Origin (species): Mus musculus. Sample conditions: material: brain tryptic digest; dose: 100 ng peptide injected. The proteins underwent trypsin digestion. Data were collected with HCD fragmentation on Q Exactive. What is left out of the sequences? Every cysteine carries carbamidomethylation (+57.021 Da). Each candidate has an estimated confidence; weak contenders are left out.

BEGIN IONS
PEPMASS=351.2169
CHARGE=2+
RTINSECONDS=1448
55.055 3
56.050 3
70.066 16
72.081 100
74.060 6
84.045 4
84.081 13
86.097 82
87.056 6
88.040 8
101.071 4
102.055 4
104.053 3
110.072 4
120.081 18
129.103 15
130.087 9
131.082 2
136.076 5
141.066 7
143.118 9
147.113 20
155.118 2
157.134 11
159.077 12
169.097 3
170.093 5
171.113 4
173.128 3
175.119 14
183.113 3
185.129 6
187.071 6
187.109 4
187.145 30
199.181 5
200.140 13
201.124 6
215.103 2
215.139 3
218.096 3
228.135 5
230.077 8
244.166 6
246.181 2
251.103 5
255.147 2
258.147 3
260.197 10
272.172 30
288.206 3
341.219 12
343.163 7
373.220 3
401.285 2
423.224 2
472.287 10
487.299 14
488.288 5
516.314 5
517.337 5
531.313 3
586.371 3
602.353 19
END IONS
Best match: VADGLVK
Match confidence: 0.95
Alternative assignments: n/a
Modified residues: none
Precursor mass error: +10.4 ppm
Explained intensity: 48%
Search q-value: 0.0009
Source protein: Dynactin subunit 3 (Dctn3, Q9Z0Y1)
Organism: Mus musculus
Precursor neutral mass: 700.419 Da
Fragment ions: 147.113 y1 +K | 246.181 y2 +V | 531.313 y5 +DGL | 602.353 y6 +A | 171.113 b2 +VA | 343.163 b4 +DG | 129.103 y1-H2O | 130.087 y1-NH3 | 143.118 a2 | 258.147 a3 | 159.077 int(AD-CO) | 187.071 int(AD) | 72.081 immonium V | 84.081 immonium K-NH3 | 86.097 immonium L/I | 88.040 immonium D